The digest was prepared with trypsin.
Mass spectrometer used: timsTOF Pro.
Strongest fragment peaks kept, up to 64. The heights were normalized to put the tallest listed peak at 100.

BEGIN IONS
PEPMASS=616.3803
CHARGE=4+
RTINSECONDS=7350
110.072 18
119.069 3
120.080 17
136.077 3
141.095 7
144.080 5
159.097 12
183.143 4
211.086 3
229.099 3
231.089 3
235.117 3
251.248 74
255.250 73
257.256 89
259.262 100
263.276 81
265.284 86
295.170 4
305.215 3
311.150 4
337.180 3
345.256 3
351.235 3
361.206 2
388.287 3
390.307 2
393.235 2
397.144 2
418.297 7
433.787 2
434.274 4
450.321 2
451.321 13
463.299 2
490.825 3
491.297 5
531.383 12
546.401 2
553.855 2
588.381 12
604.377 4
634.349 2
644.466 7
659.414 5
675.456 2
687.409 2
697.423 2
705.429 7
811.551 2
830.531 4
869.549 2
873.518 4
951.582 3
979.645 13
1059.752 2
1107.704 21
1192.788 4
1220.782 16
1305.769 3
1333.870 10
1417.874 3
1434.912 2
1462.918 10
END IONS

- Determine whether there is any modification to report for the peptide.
  Yes. Modification list: a TMTpro tag on the N-terminus, a TMTpro tag on K2 and a TMTpro tag on K13.

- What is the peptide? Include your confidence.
  #1 [+304.2071]-EK[+304.2071]LQILEMPLAHK[+304.2071] - almost certain

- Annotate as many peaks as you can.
  451.32: y1, 588.38: y2, 659.41: y3, 869.55: y5, 433.79: b2^2, 979.65: b3, 1107.70: b4, 1220.78: b5, 1333.87: b6, 1462.92: b7, 1192.79: a5, 1434.91: a7, 110.07: immonium H, 305.22: whole tag

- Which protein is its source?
  Serpin H1 (Serpinh1, Q9Z1W7), residues 250 to 262 (shared; other genes: 2).

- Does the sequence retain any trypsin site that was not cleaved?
  Yes: after K2 (1 in all).